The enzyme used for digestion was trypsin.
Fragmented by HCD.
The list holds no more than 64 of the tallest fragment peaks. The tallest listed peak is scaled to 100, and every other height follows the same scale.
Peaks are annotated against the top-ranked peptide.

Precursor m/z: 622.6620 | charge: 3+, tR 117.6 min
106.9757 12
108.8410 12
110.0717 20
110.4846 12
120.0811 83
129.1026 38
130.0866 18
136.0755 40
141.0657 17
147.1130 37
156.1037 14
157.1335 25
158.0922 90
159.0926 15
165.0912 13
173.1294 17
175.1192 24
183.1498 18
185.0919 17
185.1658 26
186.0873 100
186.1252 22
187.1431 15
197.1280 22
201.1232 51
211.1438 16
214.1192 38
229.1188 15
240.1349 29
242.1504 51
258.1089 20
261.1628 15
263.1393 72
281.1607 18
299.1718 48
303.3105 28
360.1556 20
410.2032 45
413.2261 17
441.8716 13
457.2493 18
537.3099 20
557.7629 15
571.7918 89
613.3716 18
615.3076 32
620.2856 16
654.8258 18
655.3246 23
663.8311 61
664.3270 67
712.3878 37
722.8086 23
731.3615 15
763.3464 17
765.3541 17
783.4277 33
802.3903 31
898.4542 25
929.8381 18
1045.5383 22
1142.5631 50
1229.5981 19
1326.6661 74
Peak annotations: 175.1192 = y1 +R | 413.2261 = y3 +TH | 712.3878 = y5 +WL | 783.4277 = y6 +A | 898.4542 = y7 +D | 571.7918 = y9^2 +PF | 1229.5981 = y10 +S | 615.3076 = y10^2 | 1326.6661 = y11 +P | 663.8311 = y11^2 | 186.0873 = b2 +NA | 299.1718 = b3 +I | 654.8258 = y11-H2O^2 | 655.3246 = y11-NH3^2 | 281.1607 = b3-H2O | 410.2032 = b5-NH3 | 158.0922 = a2 | 183.1498 = internal-IP-CO | 185.0919 = internal-PS | 211.1438 = internal-IP | 242.1504 = internal-AIG | 360.1556 = internal-PFD | 110.0717 = Imm-H | 120.0811 = Imm-F | 159.0926 = Imm-W | 664.3270 = y11^2 isotope
Best match: NAIGAIPSPFDAWLTHR
Confidence in the match: almost certain, 99%
Other contenders: n/a
Modified residues: none
Formula: C86H128N24O23
Bonds covered: 10 of 16
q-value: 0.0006
Measured neutral mass: 1864.964 Da